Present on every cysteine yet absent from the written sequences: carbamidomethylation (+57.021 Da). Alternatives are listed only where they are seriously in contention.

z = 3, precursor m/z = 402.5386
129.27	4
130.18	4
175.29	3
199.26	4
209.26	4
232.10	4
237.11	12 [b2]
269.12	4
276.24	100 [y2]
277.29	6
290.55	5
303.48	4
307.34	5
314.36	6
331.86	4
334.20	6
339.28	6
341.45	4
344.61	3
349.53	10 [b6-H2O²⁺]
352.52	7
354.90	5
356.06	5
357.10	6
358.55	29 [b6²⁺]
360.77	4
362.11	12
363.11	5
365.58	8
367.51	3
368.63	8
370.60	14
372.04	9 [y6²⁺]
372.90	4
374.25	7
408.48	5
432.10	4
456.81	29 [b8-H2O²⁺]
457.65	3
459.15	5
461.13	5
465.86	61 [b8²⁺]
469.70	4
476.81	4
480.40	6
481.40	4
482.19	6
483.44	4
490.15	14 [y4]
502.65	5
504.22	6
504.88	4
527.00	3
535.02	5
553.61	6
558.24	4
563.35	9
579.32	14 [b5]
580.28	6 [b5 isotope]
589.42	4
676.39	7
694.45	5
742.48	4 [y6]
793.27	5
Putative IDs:
* HVNLDHVDTR (prob. 99%)
Modified residues: none
Error: -0.8 ppm
Intensity explained: 51%
Bonds covered: 5 of 9
Protein: GSY2-interacting protein PIG2 (PIG2, P40187)
Neutral mass: 1204.594 Da
Order taken from the database: H1-V2, N3-L4, V7-D8, T9-R10

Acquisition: Source organism: Saccharomyces cerevisiae. Protein digestion was performed with trypsin. The fragment scans are low resolution (about ±0.5 m/z).